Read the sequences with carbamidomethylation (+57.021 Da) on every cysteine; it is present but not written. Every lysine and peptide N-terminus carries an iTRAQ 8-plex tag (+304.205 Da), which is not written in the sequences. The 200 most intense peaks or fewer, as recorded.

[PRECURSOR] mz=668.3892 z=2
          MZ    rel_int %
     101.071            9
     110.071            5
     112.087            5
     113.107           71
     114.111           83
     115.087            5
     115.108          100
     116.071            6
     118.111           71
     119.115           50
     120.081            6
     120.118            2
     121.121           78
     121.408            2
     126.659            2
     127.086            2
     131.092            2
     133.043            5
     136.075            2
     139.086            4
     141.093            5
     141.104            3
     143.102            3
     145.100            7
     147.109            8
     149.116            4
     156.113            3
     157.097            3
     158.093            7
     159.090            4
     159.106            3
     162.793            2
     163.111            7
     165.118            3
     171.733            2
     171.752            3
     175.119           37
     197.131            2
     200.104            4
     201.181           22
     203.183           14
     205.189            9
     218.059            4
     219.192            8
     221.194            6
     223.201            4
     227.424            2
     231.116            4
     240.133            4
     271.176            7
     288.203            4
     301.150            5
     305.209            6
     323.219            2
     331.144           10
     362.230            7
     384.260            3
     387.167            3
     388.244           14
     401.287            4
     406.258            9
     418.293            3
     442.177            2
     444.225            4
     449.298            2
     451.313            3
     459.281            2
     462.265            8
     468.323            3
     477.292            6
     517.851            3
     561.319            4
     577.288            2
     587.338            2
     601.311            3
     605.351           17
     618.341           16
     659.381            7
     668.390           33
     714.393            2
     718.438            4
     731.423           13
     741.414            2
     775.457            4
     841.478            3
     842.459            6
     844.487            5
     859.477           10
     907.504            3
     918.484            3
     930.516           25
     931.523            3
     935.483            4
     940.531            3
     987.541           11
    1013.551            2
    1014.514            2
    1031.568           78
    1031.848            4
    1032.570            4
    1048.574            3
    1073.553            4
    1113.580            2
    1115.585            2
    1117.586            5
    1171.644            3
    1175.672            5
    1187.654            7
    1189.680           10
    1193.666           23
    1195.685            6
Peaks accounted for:
y1: 175.119
y2: 288.203
y3: 401.287
y4: 561.319
y5: 618.341
y6: 731.423
y7: 859.477
y8: 930.516
b1: 406.258
b2: 477.292
b3: 605.351
b4: 718.438
b5: 775.457
b6: 935.483
b7: 1048.574
y1-17: 158.093
y2-17: 271.176
y3-17: 384.260
y5-17: 601.311
y6-17: 714.393
y7-17: 842.459
b2-18: 459.281
b3-18: 587.338
a2: 449.298
precursor-18^2: 659.381
precursor^2: 668.390
AQ internal: 200.104
GC internal: 218.059
IGC internal: 331.144
IGCL internal: 444.225
immonium Q: 101.071
immonium R-17: 112.087
immonium C(cam): 133.043
intact tag: 305.209
reporter ion: 113.107
reporter ion: 114.111
reporter ion: 115.108
reporter ion: 118.111
reporter ion: 119.115
reporter ion: 120.118
reporter ion: 121.121
y8 isotope: 931.523
Interpretation: TAQIGCLLR
Probability correct: 99%
Alternatives: n/a
PTMs: only the fixed ones
Precursor mass error: -0.6 ppm
Bonds covered: 8 of 8
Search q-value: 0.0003
Precursor neutral mass: 1334.764 Da

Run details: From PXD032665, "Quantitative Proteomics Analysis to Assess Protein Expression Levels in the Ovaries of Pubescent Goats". Organism: Capra hircus. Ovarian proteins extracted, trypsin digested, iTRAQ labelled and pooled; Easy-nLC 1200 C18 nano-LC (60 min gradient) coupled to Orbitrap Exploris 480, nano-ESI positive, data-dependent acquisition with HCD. Conditions of this sample: strain: Anhui white goat; material: ovary; itraq mix: prepubertal and pubertal ovaries. Protein digestion was performed with trypsin.